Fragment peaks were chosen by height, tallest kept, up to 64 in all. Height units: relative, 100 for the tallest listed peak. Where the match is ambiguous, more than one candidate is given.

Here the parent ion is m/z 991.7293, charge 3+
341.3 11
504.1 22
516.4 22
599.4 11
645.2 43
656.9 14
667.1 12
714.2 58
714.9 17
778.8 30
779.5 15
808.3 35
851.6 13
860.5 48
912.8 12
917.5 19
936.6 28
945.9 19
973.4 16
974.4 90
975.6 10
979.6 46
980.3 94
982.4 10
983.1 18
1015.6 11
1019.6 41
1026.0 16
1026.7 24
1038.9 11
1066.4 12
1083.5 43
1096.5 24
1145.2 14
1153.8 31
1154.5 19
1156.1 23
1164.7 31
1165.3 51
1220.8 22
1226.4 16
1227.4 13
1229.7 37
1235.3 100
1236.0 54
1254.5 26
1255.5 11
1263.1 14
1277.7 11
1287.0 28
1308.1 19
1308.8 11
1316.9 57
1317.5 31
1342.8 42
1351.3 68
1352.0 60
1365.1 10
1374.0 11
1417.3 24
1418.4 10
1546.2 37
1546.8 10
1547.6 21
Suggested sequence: NLLYYDDEGGNYEDDNM[Oxidation]QYEDEPR
ID confidence: high, 99%
Formula: C125H173N31O52S | Monoisotopic mass: 2972.1567 Da | Error: +3.2 ppm | Share of listed intensity explained: 57% | Backbone bonds with an ion: 18 of 23 | Protein match: Uncharacterized conserved protein YgiM, contains N-terminal SH3 domain, DUF1202 family (SAMN02745229_03133, A0A1M6BDZ8) | Residues: 353-376 | Organism: Butyrivibrio fibrisolvens | Neutral mass: 2972.166 Da
Annotation: 341.3 b3; 504.1 b4; 516.4 y4; 599.4 y9++; 645.2 y5; 656.9 y10++; 667.1 b5; 714.2 y11++; 778.8 y12++; 808.3 y6; 860.5 y13++; 917.5 y14++; 945.9 y15++ or b16++; 974.4 y16++; 1019.6 b17++; 1038.9 y17++; 1066.4 b9-NH3 or y8-NH3; 1096.5 y18++; 1153.8 y19++; 1156.1 b19-H2O++; 1165.3 b19++; 1226.4 y20-H2O++ or a11; 1229.7 b20++; 1235.3 y20++; 1254.5 b11; 1255.5 b11 M+1; 1287.0 b21++; 1308.1 y21-H2O++; 1316.9 y21++; 1342.8 b22-H2O++; 1351.3 b22++

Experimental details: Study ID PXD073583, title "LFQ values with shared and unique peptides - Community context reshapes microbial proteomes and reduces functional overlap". Synthetic consortia of gut-derived bacteria were grown as single cultures, pairwise cultures and four-member communities in YCFA medium with wheat straw fiber or fructose as the carbon source. Proteomes of cell pellets and supernatants were profiled to test how community partners, versus carbon source, shape each species' protein abundance and functional overlap. Sample details: medium: YCFA medium. Peptides were generated by digestion with trypsin. For these spectra the fragmentation method was CID. MS2 resolution: low (0.5 m/z tolerance).